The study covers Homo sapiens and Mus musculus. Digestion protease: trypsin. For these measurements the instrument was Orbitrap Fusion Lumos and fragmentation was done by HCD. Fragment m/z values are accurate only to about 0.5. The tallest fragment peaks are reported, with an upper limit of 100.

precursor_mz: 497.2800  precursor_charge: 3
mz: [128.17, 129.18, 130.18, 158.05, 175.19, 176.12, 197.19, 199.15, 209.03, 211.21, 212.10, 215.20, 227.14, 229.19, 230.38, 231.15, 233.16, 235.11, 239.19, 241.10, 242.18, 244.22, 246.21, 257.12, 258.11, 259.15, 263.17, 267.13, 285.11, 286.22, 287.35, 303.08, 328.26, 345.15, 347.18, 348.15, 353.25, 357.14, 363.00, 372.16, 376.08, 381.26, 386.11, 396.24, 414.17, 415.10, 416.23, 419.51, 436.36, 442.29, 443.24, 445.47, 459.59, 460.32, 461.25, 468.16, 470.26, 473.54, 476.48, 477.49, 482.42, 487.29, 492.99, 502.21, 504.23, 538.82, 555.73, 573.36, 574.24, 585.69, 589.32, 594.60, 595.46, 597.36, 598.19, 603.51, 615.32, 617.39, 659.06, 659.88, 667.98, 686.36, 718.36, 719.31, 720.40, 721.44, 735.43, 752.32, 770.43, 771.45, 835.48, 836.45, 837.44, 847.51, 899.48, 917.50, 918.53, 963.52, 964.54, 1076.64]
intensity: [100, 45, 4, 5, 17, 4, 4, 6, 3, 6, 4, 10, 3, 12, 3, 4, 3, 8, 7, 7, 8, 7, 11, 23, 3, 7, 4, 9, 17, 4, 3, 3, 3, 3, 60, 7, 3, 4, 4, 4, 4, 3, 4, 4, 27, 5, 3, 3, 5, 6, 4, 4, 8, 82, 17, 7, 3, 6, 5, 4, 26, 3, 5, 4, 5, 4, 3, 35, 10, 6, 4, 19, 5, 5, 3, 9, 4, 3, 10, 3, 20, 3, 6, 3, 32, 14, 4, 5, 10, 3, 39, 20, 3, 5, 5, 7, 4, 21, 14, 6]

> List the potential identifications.
(ac)-IEEIKDFLLTAR - very likely

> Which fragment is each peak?
- 128.17: a1+
- 460.32: y4+
- 347.18: y3+
- 835.48: y7+
- 573.36: y5+
- 720.40: y6+
- 414.17: b3+
- 482.42: y8++
- 257.12: a2+
- 963.52: y8+
- 667.98: y11++
- 836.45: y7+ 13C
- 285.11: b2+
- 175.19: y1+
- 461.25: y4+ 13C
- 721.44: y6+ 13C
- 964.54: y8+ 13C
- 229.19: y2-NH3+
- 246.21: y2+
- 574.24: y5+ 13C
- 770.43: b6+
- 603.51: y10++
- 267.13: b2-H2O+
- 917.50: b7+
- 1076.64: y9+
- 442.29: y4-H2O+
- 899.48: b7-H2O+
- 158.05: y1-NH3+
- 415.10: b3+ 13C
- 538.82: y9++
- 918.53: b7+ 13C
- 771.45: b6+ 13C